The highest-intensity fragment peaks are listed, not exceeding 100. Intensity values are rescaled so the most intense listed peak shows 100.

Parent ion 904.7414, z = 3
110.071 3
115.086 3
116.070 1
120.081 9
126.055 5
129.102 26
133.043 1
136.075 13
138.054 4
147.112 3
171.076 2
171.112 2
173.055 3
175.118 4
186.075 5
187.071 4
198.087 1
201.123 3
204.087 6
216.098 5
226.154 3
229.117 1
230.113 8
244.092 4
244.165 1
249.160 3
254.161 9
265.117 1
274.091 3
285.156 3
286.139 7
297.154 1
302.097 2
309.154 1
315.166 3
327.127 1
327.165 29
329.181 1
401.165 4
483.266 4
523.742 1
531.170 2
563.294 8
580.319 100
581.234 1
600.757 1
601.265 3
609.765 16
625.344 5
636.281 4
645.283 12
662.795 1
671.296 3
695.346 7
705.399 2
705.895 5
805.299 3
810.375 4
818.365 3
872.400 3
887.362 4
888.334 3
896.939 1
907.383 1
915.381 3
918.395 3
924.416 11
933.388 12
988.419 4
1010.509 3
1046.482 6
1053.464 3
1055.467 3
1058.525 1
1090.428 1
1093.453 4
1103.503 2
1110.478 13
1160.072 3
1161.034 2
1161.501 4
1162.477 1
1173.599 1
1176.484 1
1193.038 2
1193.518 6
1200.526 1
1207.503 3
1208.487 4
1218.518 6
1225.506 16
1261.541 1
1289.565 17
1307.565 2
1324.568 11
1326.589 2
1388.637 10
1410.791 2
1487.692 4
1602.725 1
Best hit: KPSAGDDFDLGDAVVDGENDDPRPPN
Chance of being right: 99%
Close rivals: none found
Chemical formula: C113H170N32O46
Explained intensity: 71%
Bond coverage: 20 of 25
From protein: CD99 antigen (CD99, P14209)
Protein positions: 46-71
Precursor neutral mass: 2711.202 Da
Stretches of unproven order: K1-P2, A4-D7, P25-N26
Assignments: 580.319 (y5) | 327.165 (y3) | 1289.565 (b13) | 1225.506 (y11) | 609.765 (b12²⁺) | 1110.478 (y10) | 645.283 (b13²⁺) | 933.388 (b9) | 1324.568 (y12) | 924.416 (y8) | 1388.637 (b14) | 120.081 (immonium F) | 254.161 (PR internal) | 563.294 (y5-NH3) | 230.113 (y2) | 695.346 (y6) | 286.139 (DLG internal) | 1193.518 (b23²⁺) | 1218.518 (b12) | 1046.482 (b10) | 216.098 (SAG internal) | 244.092 (EN internal) | 1208.487 (y11-NH3) | 810.375 (y7) | 187.071 (DA internal) | 636.281 (b13-H2O²⁺) | 483.266 (y4) | 1093.453 (y10-NH3) | 1487.692 (b15) | 401.165 (DLGD internal) | 818.365 (b8) | 1053.464 (y9) | 1207.503 (y11-H2O) | 671.296 (b7) | 915.381 (b9-H2O) | 201.123 (DL-CO internal) | 226.154 (b2) | 173.055 (GD internal) | 302.097 (DGE internal) | 1307.565 (y12-NH3) | 171.112 (LG internal) | 1103.503 (b11) | 1602.725 (b16) | 662.795 (y12²⁺) | 523.742 (b10²⁺) | 600.757 (b12-H2O²⁺) | 907.383 (y8-NH3) | 229.117 (DL internal) | 309.154 (y3-H2O) | 198.087 (SAG-H2O internal) | 1200.526 (y23²⁺)

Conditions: The origin of the sample is Homo sapiens. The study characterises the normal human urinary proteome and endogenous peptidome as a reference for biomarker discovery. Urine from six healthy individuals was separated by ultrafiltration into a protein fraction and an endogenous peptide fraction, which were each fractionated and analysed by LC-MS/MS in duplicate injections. Experimental condition: material: urine; clinical group: healthy; extract: protein fraction (ultrafiltration retentate, digested); fraction: fraction 6; method: LC-MS/MS, Q Exactive. The method of fragmentation was HCD.